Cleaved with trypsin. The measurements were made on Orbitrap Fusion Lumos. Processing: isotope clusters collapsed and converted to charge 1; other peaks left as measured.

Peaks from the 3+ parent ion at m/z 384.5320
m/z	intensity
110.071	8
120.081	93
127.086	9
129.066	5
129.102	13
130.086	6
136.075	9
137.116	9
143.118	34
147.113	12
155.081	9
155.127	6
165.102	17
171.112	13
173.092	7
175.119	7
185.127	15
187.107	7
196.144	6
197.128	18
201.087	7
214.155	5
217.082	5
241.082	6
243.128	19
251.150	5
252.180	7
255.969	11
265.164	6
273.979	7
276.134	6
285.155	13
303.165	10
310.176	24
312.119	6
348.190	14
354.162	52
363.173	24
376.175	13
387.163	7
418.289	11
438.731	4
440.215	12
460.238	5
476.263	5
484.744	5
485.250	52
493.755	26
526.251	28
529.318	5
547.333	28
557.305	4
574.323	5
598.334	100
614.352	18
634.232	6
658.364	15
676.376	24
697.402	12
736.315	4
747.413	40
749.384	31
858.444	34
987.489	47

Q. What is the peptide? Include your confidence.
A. FQEAEER[Label:13C(6)15N(4)]PK[Label:13C(6)15N(2)] [99%]

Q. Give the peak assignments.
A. 120.081 is immonium F | 137.116 is y1-H2O+ | 155.127 is y1+ | 252.180 is y2+ | 265.164 is y4-H2O++ | 276.134 is b2+ | 387.163 is b3-H2O+ | 418.289 is y3+ | 438.731 is y7++ | 493.755 is y8-H2O++ | 529.318 is y4-H2O+ | 547.333 is y4+ | 658.364 is y5-H2O+ | 676.376 is y5+ | 747.413 is y6+ | 858.444 is y7-H2O+ | 987.489 is y8-NH3+

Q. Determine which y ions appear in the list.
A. y1, y2, y3, y4, y5, y6 and y7.